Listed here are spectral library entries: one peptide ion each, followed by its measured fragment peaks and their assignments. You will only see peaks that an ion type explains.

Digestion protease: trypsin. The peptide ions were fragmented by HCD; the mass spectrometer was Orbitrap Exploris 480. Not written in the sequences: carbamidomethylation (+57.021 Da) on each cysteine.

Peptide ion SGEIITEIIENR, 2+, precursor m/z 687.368
145.06 : 20 <b_2>; 175.12 : 27 <y_1>; 187.07 : 8 <GE internal>; 187.14 : 10 <IT-CO internal>; 197.13 : 13 <IT-H2O internal>; 199.18 : 19 <II-CO internal>;
203.10 : 11 <TE-CO internal>; 215.14 : 18 <IT internal>; 227.18 : 11 <II internal>; 231.10 : 13 <TE internal>; 243.13 : 15 <EI internal>; 274.10 : 83 <b_3>;
289.16 : 15 <y_2>; 300.16 : 6 <GEI internal>; 344.18 : 12 <ITE internal>; 359.19 : 12 <a_4>; 387.19 : 29 <b_4>; 418.21 : 9 <y_3>;
531.29 : 20 <y_4>; 644.37 : 24 <y_5>; 773.42 : 24 <y_6>; 874.46 : 100 <y_7>; 987.55 : 70 <y_8>; 1100.63 : 14 <y_9>
Confidence: firm

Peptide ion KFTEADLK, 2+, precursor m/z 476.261
120.08 : 11 <F immonium>; 129.10 : 100 <y_1-H2O>; 130.09 : 44 <y_1-NH3>; 147.11 : 62 <y_1>; 260.20 : 29 <y_2>; 467.75 : 11 <precursor-NH3++>;
676.35 : 13 <y_6>; 692.32 : 13 <b_6>; 823.42 : 13 <y_7>
Confidence: firm